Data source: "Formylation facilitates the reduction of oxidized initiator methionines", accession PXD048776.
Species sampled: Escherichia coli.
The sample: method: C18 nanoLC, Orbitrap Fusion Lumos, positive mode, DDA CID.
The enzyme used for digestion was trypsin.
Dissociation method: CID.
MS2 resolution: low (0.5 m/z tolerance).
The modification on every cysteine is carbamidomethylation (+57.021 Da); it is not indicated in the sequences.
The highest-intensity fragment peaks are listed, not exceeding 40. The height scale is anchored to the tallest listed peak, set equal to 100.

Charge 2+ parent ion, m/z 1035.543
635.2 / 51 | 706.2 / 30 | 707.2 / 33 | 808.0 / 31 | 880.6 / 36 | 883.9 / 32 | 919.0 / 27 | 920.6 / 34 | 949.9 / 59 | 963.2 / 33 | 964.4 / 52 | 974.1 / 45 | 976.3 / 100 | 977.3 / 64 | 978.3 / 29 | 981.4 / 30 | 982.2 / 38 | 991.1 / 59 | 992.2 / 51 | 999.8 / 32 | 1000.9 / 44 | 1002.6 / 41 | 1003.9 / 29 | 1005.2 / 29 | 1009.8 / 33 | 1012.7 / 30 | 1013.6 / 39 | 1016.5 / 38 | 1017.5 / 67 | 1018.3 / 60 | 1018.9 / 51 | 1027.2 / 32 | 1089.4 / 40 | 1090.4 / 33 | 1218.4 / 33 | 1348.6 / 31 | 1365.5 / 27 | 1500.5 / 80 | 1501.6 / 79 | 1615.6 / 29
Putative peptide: TALVANPWQLGNVAAM(ox)LER, 0.90
PTMs: oxidation on M16
Calculated monoisotopic mass: 2069.0728 Da
Matched intensity: 33%
Residues the ladder does not order: T1-A5, P7-Q9, N12-V13, A15-R19
Assignments:
y5 635.2
y6 706.2
y8 919.0
y9 976.3
y10 1089.4
y13 1500.5
y14++ 808.0
b9 981.4
y9 M+1 977.3
y10 M+1 1090.4
y13 M+1 1501.6